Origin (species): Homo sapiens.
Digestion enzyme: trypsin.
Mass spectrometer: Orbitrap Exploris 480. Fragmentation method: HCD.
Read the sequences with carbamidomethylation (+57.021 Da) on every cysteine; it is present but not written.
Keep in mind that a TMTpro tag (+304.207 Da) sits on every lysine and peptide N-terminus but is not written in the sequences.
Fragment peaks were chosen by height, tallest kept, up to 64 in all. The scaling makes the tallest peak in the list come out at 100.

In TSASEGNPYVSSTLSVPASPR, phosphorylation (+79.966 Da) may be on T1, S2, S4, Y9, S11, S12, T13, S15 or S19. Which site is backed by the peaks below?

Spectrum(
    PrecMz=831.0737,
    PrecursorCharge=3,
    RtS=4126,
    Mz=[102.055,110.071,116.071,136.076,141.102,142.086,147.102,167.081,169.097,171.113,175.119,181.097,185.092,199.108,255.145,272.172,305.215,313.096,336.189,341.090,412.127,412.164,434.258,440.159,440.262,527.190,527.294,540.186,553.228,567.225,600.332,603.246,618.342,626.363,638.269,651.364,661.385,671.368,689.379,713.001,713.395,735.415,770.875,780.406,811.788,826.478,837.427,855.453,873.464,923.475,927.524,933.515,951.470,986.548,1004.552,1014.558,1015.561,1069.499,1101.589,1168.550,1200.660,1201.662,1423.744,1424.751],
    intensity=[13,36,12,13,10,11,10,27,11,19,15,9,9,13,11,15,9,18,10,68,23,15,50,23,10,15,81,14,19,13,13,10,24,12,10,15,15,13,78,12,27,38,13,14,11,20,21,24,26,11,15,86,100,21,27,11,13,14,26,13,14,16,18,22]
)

With the modification on Y9 there is a fit to y11 at 1101.589 and y12 at 1200.660; with it on S11 there is not. Fits Y9, not S12: y10 at 1014.558, y11 at 1101.589 and y12 at 1200.660. Supporting ion data: y9 at 927.524, y11 at 1101.589 and y12 at 1200.660. Fit: Y9, not T13. Site: Y9. Peptide: TSASEGNPY(ph)VSSTLSVPASPR.

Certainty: confident
Peak identities: 951.470 is b7, 527.294 is y5, 713.395 is y7, 1101.589 is y11, 440.159 is int PY(ph)V, 837.427 is b6, 826.478 is y8, 1201.662 is y12 isotope, 651.364 is b4, 175.119 is y1, 272.172 is y2, 527.190 is int PY(ph)VS, 927.524 is y9, 780.406 is b5, 1200.660 is y12, 102.055 is Imm-E, 770.875 is y14 2+, 136.076 is Imm-Y, 1015.561 is y10 isotope, 626.363 is y6, 923.475 is a7, 255.145 is y2-NH3, 1014.558 is y10, 305.215 is tag ion